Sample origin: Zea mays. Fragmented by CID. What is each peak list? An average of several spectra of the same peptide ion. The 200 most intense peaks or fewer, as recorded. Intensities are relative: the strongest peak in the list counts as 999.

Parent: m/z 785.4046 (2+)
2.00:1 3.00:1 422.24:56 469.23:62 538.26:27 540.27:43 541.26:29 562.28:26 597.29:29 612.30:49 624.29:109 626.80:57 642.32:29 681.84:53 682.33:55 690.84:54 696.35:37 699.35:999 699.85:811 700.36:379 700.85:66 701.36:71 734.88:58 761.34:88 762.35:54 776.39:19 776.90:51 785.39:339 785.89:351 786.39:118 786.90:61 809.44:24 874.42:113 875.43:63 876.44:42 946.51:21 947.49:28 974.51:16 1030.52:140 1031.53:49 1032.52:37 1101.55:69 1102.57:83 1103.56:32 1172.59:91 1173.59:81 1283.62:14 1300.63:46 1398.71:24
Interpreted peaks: y3 422.24; y5 624.29; y6 761.34; y7 874.42; y9 1030.52; y10 1101.55; y11 1172.59; y12 1300.63; y13++ 699.35; y14++ 734.88; b5 469.23; b6 540.27; b7 597.29; b8 696.35; b9 809.44; b10 946.51; y12-NH3 1283.62; y12-NH3++ 642.32; y13-NH3++ 690.84; parent-H2O++ 776.39; parent-NH3++ 776.90; parent++ 785.39; b6 13C 541.26; y13++ 13C 699.85; y13++ 13C2 700.36; y13++ 13C3 700.85; y6 13C 762.35; parent++ 13C 785.89; parent++ 13C2 786.39; parent++ 13C3 786.90; y7 13C 875.43; y7 13C2 876.44; y9 13C 1031.53; y9 13C2 1032.52; y10 13C 1102.57; y10 13C2 1103.56; y11 13C 1173.59
Putative IDs:
* TAPQAAGVIHSDFQK - 99%
Modifications: none; Elemental formula: C69H108N20O22; Monoisotopic mass: 1568.7947 Da; Residues the ladder does not order: S11-D12, F13-K15